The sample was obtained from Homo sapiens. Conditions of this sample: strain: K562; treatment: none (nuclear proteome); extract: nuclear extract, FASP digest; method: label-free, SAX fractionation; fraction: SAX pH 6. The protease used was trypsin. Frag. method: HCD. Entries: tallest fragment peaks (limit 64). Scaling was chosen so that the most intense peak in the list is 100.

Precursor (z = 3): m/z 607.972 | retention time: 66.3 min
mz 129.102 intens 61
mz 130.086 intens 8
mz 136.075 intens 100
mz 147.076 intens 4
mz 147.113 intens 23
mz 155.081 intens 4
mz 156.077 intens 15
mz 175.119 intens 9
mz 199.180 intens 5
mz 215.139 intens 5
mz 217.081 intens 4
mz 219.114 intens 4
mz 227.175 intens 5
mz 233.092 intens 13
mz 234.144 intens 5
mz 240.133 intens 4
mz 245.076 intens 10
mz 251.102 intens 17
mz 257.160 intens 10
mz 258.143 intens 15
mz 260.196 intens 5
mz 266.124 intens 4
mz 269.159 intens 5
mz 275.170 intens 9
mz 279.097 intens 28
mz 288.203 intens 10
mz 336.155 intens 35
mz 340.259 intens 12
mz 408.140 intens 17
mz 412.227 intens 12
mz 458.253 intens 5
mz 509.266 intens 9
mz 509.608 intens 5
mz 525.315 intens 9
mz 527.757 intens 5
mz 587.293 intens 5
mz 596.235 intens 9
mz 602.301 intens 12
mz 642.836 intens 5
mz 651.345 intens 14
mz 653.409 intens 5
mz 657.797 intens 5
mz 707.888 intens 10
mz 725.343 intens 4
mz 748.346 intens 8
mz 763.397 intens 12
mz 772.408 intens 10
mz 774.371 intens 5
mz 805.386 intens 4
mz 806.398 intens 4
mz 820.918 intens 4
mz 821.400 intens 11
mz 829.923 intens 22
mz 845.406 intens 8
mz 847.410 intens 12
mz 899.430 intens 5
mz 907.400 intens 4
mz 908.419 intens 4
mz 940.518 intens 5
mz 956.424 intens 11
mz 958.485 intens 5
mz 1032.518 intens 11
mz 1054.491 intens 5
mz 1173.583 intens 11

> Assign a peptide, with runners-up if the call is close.
YDEIKEEFDKLHQK
Confidence: confident, 99%

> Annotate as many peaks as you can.
136.075 is imm(Y); 129.102 is y1-H2O; 279.097 is b2; 147.113 is y1; 829.923 is y13 2+; 251.102 is a2; 408.140 is b3; 258.143 is y2-NH3; 651.345 is y10 2+; 412.227 is y3; 602.301 is p-NH3 3+; 763.397 is y12-H2O 2+; 821.400 is y13-NH3 2+; 1173.583 is y9; 245.076 is DE internal; 257.160 is y2-H2O; 707.888 is y11 2+; 772.408 is y12 2+; 525.315 is y4; 275.170 is y2; 130.086 is y1-NH3; 587.293 is y9 2+; 642.836 is y10-NH3 2+; 653.409 is y5; 458.253 is y7 2+; 774.371 is b12 2+; 266.124 is HQ internal; 217.081 is DE-CO internal; 820.918 is y13-H2O 2+; 907.400 is b7

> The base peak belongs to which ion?
m/z 136.075 is identified as imm(Y), representing the immonium ion of tyrosine.

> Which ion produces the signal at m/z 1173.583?
The ion at m/z 1173.583 is y9, corresponding to the last 9 residues (EEFDKLHQK), charge 1+.

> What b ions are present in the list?
b2, b3, b7 and b12.

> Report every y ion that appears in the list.
y1, y2, y3, y4, y5, y7, y9, y10, y11, y12 and y13.